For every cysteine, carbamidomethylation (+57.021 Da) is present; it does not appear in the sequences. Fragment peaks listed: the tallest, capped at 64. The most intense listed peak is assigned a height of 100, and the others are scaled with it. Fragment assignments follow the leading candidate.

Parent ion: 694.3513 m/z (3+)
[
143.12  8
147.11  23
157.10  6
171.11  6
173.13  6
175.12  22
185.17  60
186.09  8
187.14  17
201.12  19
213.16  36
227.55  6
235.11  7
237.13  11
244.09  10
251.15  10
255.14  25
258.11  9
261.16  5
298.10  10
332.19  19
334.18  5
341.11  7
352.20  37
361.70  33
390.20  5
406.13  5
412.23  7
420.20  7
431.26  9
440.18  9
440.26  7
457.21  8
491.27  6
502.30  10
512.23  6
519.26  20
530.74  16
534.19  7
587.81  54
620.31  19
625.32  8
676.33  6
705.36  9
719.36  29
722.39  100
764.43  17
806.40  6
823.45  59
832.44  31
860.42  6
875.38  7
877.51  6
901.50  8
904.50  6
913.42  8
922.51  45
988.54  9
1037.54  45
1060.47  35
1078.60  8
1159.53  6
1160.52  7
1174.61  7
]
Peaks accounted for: [(147.11, "y1 +K"), (440.26, "y4 +HVG"), (722.39, "y7 +PAN"), (361.70, "y7 2+"), (823.45, "y8 +T"), (412.23, "y8 2+"), (922.51, "y9 +V"), (1078.60, "y11 +GV"), (806.40, "y15 2+"), (213.16, "b2 +LV"), (875.38, "b7"), (1060.47, "b9 +QG"), (1159.53, "b10 +V"), (705.36, "y7-NH3"), (904.50, "y9-H2O"), (185.17, "a2"), (157.10, "int GV"), (173.13, "int VT-CO"), (186.09, "int QG"), (201.12, "int VT"), (237.13, "int HV"), (258.11, "int EQ"), (406.13, "int M[Oxidation]EE"), (420.20, "int PANH"), (534.19, "int EQM[Oxidation]E"), (1160.52, "b10 13C")]
Interpretation: LVEQM[Oxidation]EEQGVVTPANHVGK
P(correct): 0.99
Could also be: none in contention
Mods: oxidation on M5 | Elemental formula: C88H145N25O31S | Calculated monoisotopic mass: 2080.0259 Da | Error: +3.0 ppm | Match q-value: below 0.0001 | Protein match: DNA translocase FtsK (Pden_2673, A1B5G6) | Location: 868-886 | Protein's organism: Paracoccus denitrificans | Order taken from the database: L1-V2, E3-Q4, M5-E7, P13-N15, H16-G18
Likely interfering peptide: TLHCIYVAVGQK/2 at m/z 694.87, with y3 332.19, b3 352.20, y4 431.26, y5 502.30, b4 512.23, y7 764.43, y8 877.51, y9 1037.54, y10 1174.61

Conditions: The analysed material came from Paracoccus denitrificans PD1222. Recorded for this sample: strain: PD1222; material: cells; time: mid-exponential phase; extract: SDS lysate, tryptic peptides (SP3). Peptides were produced with trypsin as the protease. The data come from Q Exactive.